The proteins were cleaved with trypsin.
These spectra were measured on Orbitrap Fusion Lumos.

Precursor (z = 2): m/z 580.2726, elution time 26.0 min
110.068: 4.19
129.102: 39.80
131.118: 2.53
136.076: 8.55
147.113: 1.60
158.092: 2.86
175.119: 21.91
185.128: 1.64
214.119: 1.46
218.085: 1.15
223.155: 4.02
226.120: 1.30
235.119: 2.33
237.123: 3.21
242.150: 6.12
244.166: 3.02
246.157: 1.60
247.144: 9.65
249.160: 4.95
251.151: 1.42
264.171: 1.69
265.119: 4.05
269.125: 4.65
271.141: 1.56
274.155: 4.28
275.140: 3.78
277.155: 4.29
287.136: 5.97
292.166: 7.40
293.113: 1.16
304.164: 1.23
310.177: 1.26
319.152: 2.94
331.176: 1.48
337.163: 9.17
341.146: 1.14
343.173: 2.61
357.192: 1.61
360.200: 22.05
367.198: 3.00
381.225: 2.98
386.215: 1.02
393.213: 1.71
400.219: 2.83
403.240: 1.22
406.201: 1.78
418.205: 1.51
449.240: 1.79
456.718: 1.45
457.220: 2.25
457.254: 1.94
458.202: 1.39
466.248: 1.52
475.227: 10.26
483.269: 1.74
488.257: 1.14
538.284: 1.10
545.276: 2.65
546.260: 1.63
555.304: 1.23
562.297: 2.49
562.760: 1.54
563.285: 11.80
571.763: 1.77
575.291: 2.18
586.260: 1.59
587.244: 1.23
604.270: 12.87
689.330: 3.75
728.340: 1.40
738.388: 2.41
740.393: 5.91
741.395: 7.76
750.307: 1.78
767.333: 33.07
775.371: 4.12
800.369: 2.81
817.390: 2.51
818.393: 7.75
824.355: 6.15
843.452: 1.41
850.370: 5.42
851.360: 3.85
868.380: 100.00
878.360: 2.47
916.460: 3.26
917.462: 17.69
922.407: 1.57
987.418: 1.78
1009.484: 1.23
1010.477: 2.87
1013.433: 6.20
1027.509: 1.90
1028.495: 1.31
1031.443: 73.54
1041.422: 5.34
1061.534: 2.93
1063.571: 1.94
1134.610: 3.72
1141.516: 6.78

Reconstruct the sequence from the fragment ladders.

The precursor ion (m/z 580.2726, charge 2+) has a neutral mass of 1158.531 Da.

For the y series, read from the C-terminus and start from water plus a proton (19.018):
y1 175.119: +156.101 = R
y2 246.157: +71.038 = A
y3 360.200: +114.043 = N
y4 475.227: +115.027 = D
y5 604.270: +129.043 = E
y6 767.333: +163.063 = Y
y7 868.380: +101.047 = T
y8 1031.443: +163.063 = Y
MH+ exceeds the last y ion by 128.09, corresponding to K

b series (read from the N-terminus; start 1.007, a proton):
b2 292.166: +291.159 = perhaps K + Y (order unknown)
b3 393.213: +101.047 = T

matched_peptide = KYTYEDNAR; calculated_mass = 1158.531 Da.

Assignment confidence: 99%
Identified fragments: [(136.076, "imm(Y)"), (158.092, "y1-NH3"), (175.119, "y1"), (237.123, "int YT-CO"), (246.157, "y2"), (264.171, "a2"), (265.119, "int YT"), (274.155, "b2-H2O"), (275.140, "b2-NH3"), (292.166, "b2"), (293.113, "int YE"), (343.173, "y3-NH3"), (360.200, "y3"), (393.213, "b3"), (457.220, "y4-H2O"), (458.202, "y4-NH3"), (475.227, "y4"), (571.763, "prec-NH3 2+"), (586.260, "y5-H2O"), (587.244, "y5-NH3"), (604.270, "y5"), (750.307, "y6-NH3"), (767.333, "y6"), (850.370, "y7-H2O"), (851.360, "y7-NH3"), (868.380, "y7"), (1013.433, "y8-H2O"), (1031.443, "y8")]
Probably co-isolated: IQVQNSGQQR (2+, m/z 579.31): b2 242.150, y4 488.257, y5 575.291, y6 689.330, y7 817.390, y8 916.460